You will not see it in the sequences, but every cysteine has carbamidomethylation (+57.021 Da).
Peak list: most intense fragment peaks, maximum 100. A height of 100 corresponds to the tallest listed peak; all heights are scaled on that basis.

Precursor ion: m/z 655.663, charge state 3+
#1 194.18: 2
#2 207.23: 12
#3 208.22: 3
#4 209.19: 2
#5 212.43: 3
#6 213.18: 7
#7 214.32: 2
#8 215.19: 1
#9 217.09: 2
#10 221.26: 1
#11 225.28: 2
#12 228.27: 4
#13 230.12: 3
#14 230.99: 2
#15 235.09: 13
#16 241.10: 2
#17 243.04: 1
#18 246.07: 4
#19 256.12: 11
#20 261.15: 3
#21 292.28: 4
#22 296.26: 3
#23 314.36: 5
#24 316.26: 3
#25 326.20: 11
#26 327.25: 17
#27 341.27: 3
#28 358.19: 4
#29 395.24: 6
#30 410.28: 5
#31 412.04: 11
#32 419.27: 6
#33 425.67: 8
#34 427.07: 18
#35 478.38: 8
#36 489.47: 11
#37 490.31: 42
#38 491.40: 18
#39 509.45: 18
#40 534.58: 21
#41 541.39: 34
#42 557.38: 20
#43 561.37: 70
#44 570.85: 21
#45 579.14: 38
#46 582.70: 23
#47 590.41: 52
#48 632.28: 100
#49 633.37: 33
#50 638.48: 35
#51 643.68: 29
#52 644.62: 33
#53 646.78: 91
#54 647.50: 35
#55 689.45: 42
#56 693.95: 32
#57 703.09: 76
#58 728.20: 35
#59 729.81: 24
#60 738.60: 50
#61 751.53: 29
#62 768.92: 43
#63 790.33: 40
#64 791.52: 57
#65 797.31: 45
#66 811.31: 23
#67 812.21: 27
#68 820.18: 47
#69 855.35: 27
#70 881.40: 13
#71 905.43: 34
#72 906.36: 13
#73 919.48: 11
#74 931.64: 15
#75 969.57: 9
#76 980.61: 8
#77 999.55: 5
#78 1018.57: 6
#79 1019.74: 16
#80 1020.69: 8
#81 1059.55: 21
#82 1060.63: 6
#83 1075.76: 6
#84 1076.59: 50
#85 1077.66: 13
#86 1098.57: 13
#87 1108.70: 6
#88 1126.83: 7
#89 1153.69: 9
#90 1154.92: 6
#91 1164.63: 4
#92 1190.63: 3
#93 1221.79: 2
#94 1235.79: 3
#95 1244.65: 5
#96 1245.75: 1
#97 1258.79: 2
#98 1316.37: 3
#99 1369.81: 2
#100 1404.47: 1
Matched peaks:
y(2) 256.12
y(3) 327.25
y(4) 490.31
y(5) 561.37
y(6) 632.28
y(8) 790.33
y(12) 2+ 582.70
b(2) 213.18
b(3) 326.20
b(5) 557.38
b(10) 2+ 509.45
b(15) 2+ 703.09
b(16) 2+ 738.60
b(18) 2+ 855.35
b(10)-H2O 999.55
b(13)-H2O 1244.65
b(15)-H2O 2+ 693.95
b(17) 2+ or y(17) 2+ 820.18
y(4) isotope 491.40
y(6) isotope 633.37
b(13)-H2O isotope 1245.75
Plausible peptides: {"IVICASTGNTSASAAAYAAR[+10.0083]": "99%"}
Modified residues: a heavy SILAC label on R20; Theoretical neutral mass: 1963.9661 Da; Share of listed intensity explained: 36%; Backbone bonds with an ion: 11 of 19; Protein's organism: Staphylococcus aureus; Neutral mass: 1963.967 Da

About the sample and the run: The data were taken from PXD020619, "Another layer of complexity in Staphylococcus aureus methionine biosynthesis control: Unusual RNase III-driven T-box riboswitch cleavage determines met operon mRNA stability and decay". The sample was taken from Staphylococcus aureus subsp. aureus str. Newman. Sample details: strain: Newman; material: cells; medium: chemically defined medium without methionine; treatment: methionine addition after methionine deprivation; dose: 10 mM methionine. Protease used: trypsin. Fragment m/z values are accurate only to about 0.5.